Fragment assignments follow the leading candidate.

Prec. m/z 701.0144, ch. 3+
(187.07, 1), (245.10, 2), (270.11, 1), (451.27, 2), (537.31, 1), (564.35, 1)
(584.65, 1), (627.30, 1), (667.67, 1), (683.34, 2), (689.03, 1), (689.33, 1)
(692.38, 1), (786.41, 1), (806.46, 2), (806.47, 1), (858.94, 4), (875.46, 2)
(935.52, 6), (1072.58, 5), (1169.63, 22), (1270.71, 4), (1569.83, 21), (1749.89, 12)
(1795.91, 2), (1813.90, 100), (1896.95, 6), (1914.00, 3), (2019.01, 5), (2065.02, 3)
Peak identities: b_2 187.07, internal-PM[Oxidation] 245.10, b_3-18 270.11, y_3 451.27, y_4 564.35, y_11^2 692.38, y_6 806.47, y_14^2 858.94, y_7 935.52, y_8 1072.58, y_9 1169.63, y_13 1569.83, y_15-18 1795.91, y_15 1813.90, y_16-18 1896.95
Peptide candidates:
- EGTPM[Oxidation]GELTPHEEILYLR	99%
Formula: C92H145N23O31S; Matched intensity: 81%; Order not fixed by the main ion series: E1-G2, G6-E7, L8-T9, E13-I14, Y16-R18

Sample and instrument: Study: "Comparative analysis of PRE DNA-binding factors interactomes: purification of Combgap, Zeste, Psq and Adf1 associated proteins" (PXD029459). Biological source: Drosophila melanogaster. Enzymatic digestion was performed using trypsin. These spectra were measured on Orbitrap Fusion Lumos.